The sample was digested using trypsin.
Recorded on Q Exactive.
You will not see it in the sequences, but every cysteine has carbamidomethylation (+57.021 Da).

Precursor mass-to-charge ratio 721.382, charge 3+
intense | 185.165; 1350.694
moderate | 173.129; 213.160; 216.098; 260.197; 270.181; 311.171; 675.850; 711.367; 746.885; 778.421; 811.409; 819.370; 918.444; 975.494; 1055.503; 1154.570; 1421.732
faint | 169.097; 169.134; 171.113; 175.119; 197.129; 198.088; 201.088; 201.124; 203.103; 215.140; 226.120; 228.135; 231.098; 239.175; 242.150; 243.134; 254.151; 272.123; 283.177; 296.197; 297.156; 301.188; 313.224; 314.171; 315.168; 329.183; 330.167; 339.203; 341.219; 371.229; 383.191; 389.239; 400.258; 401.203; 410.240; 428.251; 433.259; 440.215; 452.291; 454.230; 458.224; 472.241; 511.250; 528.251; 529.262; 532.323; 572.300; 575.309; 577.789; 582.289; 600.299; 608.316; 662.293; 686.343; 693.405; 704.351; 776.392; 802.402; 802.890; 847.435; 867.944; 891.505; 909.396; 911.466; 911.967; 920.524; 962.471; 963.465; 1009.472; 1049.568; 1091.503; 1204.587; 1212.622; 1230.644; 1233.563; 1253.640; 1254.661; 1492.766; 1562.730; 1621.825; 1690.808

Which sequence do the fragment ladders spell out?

With a charge of 3+, the precursor at m/z 721.382 amounts to 2161.124 Da as a neutral molecule.

y ions: C-terminus first, starting mass water plus a proton (19.018):
y2 260.197: +241.179 = a gap (could be K + L/I, in either order)
y3 389.239: +129.042 = E
y? 575.309: +186.070 = a gap (could be W, or A + D, or E + G, in either order)
y? 704.351: +129.042 = E
y? 819.370: +115.019 = D
y? 918.444: +99.074 = V
y? 1055.503: +137.059 = H
y? 1154.570: +99.067 = V
y? 1253.640: +99.070 = V
y? 1350.694: +97.054 = P
y? 1421.732: +71.038 = A
y? 1492.766: +71.034 = A
MH+ - last y ion: 669.37 = a gap, not read here

From a start of one proton (1.007), the b ions read from the N-terminal end:
b2 213.160: +212.153 = a gap (could be L/I + V, in either order)
b3 270.181: +57.021 = G
b4 341.219: +71.038 = A
b5 428.251: +87.032 = S

Between the cleavages of b 428.251 and y 1492.766, by the precursor mass: 242.12 = a gap (could be E + L/I, or K + N, in either order)

Combined: (212.153 Da)GAS(242.12 Da)AAPVVHVDE(186.070 Da)E(241.179 Da). These steps give only the mass of each gap.

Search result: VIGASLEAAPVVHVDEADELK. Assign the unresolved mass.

- VI: calculated 212.152, observed 212.153
- LE: calculated 242.127, observed 242.12
- AD: calculated 186.064, observed 186.070
- LK: calculated 241.179, observed 241.179
Peptide mass: 2161.127 Da (calculated).

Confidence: firm, 99%
What each peak is: [(185.165, "a2"), (1350.694, "y12"), (675.850, "y12²⁺"), (270.181, "b3"), (213.160, "b2"), (1055.503, "y9"), (260.197, "y2"), (918.444, "y8"), (216.098, "internal GAS"), (746.885, "y14²⁺"), (711.367, "y13²⁺"), (1421.732, "y13"), (819.370, "y7"), (811.409, "y15²⁺"), (1154.570, "y10"), (173.129, "internal SL-CO"), (975.494, "y19²⁺"), (911.967, "y17²⁺ M+1"), (1492.766, "y14"), (528.251, "y9²⁺"), (401.203, "internal ASLE"), (201.124, "internal SL"), (197.129, "internal PV"), (704.351, "y6"), (330.167, "internal SLE"), (314.171, "internal LEA"), (169.134, "internal PV-CO"), (339.203, "internal AAPV"), (341.219, "b4"), (911.466, "y17²⁺"), (313.224, "a4"), (171.113, "internal IG"), (329.183, "internal IGAS"), (296.197, "internal PVV"), (201.088, "internal EA"), (802.402, "y15-H2O²⁺"), (243.134, "internal LE"), (389.239, "y3"), (867.944, "y16²⁺"), (575.309, "y5"), (428.251, "b5"), (242.150, "internal IGA"), (1253.640, "y11"), (272.123, "internal EAA"), (198.088, "internal GAS-H2O"), (371.229, "y3-H2O"), (577.789, "y10²⁺"), (215.140, "internal LE-CO"), (410.240, "b5-H2O"), (400.258, "a5"), (802.890, "y15-NH3²⁺"), (532.323, "internal PVVHV"), (433.259, "internal PVVH"), (686.343, "y6-H2O"), (169.097, "internal AP")]